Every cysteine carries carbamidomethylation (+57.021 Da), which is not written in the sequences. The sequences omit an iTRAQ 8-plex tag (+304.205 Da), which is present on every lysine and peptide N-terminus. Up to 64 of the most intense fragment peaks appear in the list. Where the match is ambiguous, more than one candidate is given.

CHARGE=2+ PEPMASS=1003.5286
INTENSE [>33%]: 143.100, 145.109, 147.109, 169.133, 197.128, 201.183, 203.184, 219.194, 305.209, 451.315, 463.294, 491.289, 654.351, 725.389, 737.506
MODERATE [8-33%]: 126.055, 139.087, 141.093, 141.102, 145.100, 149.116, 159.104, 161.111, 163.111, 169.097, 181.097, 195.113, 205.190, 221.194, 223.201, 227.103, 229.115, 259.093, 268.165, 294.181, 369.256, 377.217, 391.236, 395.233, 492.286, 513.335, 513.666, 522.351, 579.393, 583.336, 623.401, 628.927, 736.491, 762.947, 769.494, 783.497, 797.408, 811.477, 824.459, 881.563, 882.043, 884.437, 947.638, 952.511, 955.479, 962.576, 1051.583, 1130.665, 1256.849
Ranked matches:
#1 WYAVQVASGCEK - near certain, 99%
Elemental formula: C76[13C]14H140N22[15N]2O25S; Calculated monoisotopic mass: 2005.0553 Da; Precursor error: -6.3 ppm; Matched intensity: 23%; Cleavages seen: 9 of 11; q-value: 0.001; Species: Microcystis aeruginosa; Neutral mass: 2005.043 Da; Order taken from the database: G9-E11
Fragment ions: 305.209 (intact tag); 451.315 (y1); 463.294 (a1); 491.289 (b1); 654.351 (b2); 725.389 (b3); 797.408 (y4); 824.459 (b4); 884.437 (y5); 952.511 (b5); 955.479 (y6); 1051.583 (b6)

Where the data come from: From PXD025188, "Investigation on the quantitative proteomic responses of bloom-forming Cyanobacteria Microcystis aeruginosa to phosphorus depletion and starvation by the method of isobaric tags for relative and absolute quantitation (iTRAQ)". Taxonomy: Microcystis aeruginosa. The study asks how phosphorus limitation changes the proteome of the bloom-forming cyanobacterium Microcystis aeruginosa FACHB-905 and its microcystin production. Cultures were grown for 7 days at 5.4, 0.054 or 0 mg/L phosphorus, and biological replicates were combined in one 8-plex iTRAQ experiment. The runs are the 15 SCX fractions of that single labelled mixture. Experimental condition: strain: FACHB-905; material: cells; medium: BG-11 with varied phosphorus; time: 7 days; mixed conditions: phosphorus 5.4 mg/L (2 replicates), 0.054 mg/L (3 replicates), 0 mg/L (3 replicates); fraction: SCX fraction 7. Proteins were proteolysed with trypsin. MS2 spectra: HCD, acquired on Q Exactive HF.